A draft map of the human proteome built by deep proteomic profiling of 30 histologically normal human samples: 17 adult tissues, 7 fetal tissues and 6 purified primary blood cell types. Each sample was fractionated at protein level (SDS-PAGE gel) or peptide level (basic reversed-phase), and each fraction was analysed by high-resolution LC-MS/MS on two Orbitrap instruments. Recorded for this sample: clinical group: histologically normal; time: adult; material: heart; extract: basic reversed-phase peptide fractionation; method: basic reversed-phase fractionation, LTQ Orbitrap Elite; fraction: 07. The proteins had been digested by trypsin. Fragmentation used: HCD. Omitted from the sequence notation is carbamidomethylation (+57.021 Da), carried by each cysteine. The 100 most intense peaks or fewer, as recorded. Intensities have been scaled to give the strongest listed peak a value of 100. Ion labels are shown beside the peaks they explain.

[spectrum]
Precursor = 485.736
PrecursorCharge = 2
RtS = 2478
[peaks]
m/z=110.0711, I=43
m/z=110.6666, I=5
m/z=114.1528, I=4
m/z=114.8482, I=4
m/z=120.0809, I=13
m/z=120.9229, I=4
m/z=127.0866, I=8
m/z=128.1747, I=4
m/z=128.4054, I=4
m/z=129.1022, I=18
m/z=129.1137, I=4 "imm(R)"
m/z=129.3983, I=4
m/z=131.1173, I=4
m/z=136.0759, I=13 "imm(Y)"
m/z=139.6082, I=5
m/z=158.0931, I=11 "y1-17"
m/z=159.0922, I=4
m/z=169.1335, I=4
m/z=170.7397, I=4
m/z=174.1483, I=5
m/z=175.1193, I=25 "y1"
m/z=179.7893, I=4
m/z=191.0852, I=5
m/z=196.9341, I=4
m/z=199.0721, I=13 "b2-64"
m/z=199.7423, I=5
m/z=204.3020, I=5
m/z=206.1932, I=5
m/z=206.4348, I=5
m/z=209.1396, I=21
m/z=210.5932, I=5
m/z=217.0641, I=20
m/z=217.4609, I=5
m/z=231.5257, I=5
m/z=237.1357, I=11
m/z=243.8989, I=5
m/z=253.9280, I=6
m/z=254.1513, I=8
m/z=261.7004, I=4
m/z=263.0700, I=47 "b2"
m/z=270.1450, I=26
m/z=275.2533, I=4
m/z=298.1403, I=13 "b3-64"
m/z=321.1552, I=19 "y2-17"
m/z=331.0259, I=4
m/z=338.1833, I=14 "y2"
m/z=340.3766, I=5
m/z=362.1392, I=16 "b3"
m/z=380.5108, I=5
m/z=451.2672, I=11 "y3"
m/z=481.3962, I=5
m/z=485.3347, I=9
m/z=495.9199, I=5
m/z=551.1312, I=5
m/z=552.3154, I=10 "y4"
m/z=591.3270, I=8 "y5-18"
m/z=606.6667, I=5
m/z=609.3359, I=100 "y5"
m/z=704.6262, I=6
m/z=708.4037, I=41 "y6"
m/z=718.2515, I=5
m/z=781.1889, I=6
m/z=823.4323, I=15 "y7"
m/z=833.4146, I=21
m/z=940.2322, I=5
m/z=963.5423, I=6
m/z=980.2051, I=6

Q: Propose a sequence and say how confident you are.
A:
1) M(ox)DVGTIYR, probability 0.99

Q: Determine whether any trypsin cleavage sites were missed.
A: Missed cleavages: none.

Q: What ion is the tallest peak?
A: The annotation at m/z 609.3359 is y5, which stands for the last 5 residues (GTIYR), charge 1+.